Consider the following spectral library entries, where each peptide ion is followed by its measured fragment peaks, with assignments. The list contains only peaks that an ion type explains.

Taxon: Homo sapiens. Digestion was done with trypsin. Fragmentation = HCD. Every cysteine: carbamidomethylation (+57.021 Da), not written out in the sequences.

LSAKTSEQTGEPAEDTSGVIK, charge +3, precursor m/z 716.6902
129.103|2 y1-18
130.087|2 y1-17
141.103|9 internal PA-28
147.114|6 y1
159.077|7 internal SA
169.098|14 internal PA
187.073|13 internal GE
260.199|9 y2
288.121|8 internal TGE
298.142|10 internal EPA
413.171|9 internal PAED
499.765|2 y10-18^2+
503.321|5 y5
508.770|93 y10^2+
604.369|13 y6
719.398|19 y7
848.443|34 y8
919.480|24 y9
974.480|2 y19^2+
998.526|2 y10-18
1016.533|100 y10
1145.571|2 y11
1202.583|6 y12
Confidence: fairly high

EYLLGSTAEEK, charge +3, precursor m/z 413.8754
102.055|35 a1
129.102|92 y1-18
130.086|55 y1-17
136.076|100 Imm-Y
145.097|7 internal TA-28
147.113|82 y1
173.092|22 internal TA
199.180|63 internal LL-28
201.086|8 internal AE
227.175|9 internal LL
249.158|23 internal YL-28
258.145|41 y2-18
265.118|37 a2
275.102|10 b2-18
276.156|46 y2
277.155|9 internal YL
289.144|10 y5^2+
293.114|36 b2
323.658|9 y6-18^2+
352.165|7 y7-18^2+
387.186|28 y3-18
388.185|29 b3-18
405.197|27 y3
476.235|79 y4
501.269|6 b4-18
577.278|24 y5
703.321|23 y7-18
721.333|18 y7
Confidence: high